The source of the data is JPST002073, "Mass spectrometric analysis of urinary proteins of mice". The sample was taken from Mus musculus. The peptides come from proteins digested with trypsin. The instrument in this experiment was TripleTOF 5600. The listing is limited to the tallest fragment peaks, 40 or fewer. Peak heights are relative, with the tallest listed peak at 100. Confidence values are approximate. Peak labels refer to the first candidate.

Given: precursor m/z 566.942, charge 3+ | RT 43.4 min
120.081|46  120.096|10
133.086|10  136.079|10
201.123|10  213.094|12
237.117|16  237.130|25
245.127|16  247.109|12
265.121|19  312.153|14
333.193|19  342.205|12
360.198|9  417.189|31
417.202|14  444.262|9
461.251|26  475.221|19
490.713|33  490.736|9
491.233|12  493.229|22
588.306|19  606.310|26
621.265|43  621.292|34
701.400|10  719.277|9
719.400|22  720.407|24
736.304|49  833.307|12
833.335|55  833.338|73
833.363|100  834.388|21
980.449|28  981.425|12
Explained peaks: 833.36 is y7, 736.30 is y6, 120.08 is immonium F, 490.71 is y8^2, 417.19 is y7^2, 461.25 is y4, 606.31 is b5, 493.23 is b4, 719.40 is b6, 333.19 is y3, 588.31 is b5-18, 265.12 is b2, 475.22 is b4-18, 245.13 is y2-17, 247.11 is b2-18, 342.21 is internal LDL, 701.40 is b6-18, 360.20 is b3-18, 719.28 is y6-17
Putative IDs:
- TYLDLIFPDC[Carbamidomethyl]QASR | 0.99
PTMs: carbamidomethylation on C10 | Calculated mass: 1697.8083 Da | Intensity explained: 52% | Cleavages seen: 8 of 13 | Measured neutral mass: 1697.804 Da | Residues whose order the peaks leave open: T1-Y2, L3-D4, D9-C10, A12-R14